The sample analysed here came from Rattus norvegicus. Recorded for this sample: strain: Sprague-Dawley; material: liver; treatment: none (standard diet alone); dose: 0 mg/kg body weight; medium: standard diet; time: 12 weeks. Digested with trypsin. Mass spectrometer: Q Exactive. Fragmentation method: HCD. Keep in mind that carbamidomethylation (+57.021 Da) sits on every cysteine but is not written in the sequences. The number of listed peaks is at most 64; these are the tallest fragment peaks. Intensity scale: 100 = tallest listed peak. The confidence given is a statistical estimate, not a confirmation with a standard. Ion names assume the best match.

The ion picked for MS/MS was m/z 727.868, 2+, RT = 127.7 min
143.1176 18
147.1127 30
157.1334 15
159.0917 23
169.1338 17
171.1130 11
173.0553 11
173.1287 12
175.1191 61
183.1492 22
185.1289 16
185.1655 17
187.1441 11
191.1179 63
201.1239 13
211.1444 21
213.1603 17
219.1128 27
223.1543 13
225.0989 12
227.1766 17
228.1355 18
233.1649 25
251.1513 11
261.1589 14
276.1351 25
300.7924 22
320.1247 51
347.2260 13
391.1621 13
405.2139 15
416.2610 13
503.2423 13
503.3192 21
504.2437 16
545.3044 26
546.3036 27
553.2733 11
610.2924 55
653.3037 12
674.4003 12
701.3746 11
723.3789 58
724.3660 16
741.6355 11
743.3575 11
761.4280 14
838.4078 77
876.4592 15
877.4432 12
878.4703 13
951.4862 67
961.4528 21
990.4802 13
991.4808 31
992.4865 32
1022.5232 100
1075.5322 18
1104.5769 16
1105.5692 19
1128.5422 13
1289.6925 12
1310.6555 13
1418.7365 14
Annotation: 175.1191 = y1 +R; 553.2733 = y5; 610.2924 = y6 +G; 723.3789 = y7 +L; 838.4078 = y8 +D; 951.4862 = y9 +L; 1022.5232 = y10 +A; 173.0553 = b2 +GD; 320.1247 = b3 +F; 504.2437 = b5 +IA; 228.1355 = int(LGG)
Proposed sequence: GDFIALDLGGSSFR
Conf.: confident, 99%
Bond coverage: 9 of 13
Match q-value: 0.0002
From protein: Hexokinase-1 (Hk1, P05708)
Residues: 78-91
Residues the ladder does not order: G1-D2, G10-F13